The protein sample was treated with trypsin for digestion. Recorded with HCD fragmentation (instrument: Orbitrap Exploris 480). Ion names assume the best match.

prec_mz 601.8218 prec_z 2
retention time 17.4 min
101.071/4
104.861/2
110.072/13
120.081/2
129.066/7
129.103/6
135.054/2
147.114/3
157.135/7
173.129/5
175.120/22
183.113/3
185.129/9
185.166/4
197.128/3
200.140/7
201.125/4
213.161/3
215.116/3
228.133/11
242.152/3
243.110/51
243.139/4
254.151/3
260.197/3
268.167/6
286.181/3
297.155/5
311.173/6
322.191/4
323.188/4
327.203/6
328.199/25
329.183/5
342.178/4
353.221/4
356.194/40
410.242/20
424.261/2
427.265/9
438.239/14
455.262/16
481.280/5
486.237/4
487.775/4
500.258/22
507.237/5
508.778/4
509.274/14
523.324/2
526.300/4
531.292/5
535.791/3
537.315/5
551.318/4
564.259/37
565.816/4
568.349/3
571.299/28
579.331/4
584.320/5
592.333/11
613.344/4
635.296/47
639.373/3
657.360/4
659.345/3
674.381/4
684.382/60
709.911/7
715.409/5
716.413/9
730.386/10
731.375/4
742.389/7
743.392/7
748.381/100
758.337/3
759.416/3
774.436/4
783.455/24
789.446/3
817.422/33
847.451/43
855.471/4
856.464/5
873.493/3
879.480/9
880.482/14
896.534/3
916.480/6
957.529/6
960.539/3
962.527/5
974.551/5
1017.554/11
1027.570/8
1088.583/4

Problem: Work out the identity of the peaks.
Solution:
- y1 +R, 175.120
- y5, 507.237
- y6 +G, 564.259
- y7 +A, 635.296
- y8 +I, 748.381
- y9 +V, 847.451
- y10 +L, 960.539
- b2 +GA, 129.066
- b3 +N, 243.110
- b4 +L, 356.194
- b5 +V, 455.262
- b6 +I, 568.349
- y6-CH4SO, 500.258
- y7-CH4SO, 571.299
- y8-CH4SO, 684.382
- y9-CH4SO, 783.455
- y10-CH4SO, 896.534
- b5-NH3, 438.239
- b6-NH3, 551.318
- a2, 101.071
- a3, 215.116
- a4, 328.199
- a5, 427.265
- internal IAG, 242.152
- internal NLV, 327.203

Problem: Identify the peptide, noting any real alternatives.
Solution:
  GANLVIAGGM[Oxidation]GAR - 99%